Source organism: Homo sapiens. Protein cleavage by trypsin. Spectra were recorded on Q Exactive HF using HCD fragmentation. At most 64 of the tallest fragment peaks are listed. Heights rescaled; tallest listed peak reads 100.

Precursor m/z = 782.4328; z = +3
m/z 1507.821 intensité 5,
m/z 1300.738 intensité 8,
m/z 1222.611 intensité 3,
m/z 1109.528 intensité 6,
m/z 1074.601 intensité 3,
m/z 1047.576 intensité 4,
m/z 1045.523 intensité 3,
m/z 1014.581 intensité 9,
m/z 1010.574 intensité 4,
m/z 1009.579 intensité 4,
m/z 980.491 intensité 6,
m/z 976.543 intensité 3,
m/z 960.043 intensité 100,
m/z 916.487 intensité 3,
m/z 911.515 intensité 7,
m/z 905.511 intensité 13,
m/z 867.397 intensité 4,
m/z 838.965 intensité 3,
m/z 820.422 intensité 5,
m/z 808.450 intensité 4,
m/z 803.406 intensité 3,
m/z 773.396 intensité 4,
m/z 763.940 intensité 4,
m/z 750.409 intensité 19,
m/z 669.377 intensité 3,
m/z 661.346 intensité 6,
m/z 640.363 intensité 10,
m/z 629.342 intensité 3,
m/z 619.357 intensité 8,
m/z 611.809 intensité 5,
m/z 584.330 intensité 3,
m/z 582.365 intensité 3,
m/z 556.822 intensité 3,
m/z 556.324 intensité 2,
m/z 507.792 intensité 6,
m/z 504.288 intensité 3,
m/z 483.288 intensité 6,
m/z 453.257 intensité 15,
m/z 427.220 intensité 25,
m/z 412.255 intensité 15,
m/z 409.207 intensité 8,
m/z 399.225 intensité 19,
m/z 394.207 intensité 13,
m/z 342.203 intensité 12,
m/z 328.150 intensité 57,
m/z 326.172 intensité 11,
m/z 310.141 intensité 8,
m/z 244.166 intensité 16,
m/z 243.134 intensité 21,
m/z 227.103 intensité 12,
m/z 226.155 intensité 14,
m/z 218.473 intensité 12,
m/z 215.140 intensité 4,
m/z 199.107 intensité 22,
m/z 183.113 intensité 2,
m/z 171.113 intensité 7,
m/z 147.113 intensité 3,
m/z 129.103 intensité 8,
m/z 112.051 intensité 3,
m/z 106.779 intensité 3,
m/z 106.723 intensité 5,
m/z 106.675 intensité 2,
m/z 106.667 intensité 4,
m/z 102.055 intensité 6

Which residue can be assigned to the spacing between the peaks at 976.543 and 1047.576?
A difference of 71.033 is observed; it matches alanine (A), residue mass 71.037.

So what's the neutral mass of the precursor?
Neutral mass: 2344.277 Da; formula: (m/z − 1.00728) × 3.

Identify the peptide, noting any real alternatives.
TPEVPPAQPKPGVAAPPEVAPAPK (prob. 0.99)

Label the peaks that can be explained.
y20(2+) (960.043), b3 (328.150), b4 (427.220), b2 (199.107), a4 (399.225), y2 (244.166), y4 (412.255), y9(2+) (453.257), y2-18 (226.155), internal-PPAQ (394.207), y9 (905.511), internal-PE (227.103), internal-PEV (326.172), b4-18 (409.207), y1-18 (129.103), internal-PPAQPK (619.357), y14 (1300.738), b3-18 (310.141), a2 (171.113), y19(2+) (911.515), y5 (483.288), imm E (102.055), b8 (820.422), y8 (808.450), y21(2+) (1009.579), y11 (1047.576), y10 (976.543), y6 (582.365), y1 (147.113)

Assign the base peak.
The peak at m/z 960.043 belongs to y20(2+), i.e. the last 20 residues (PPAQPKPGVAAPPEVAPAPK), charge 2+.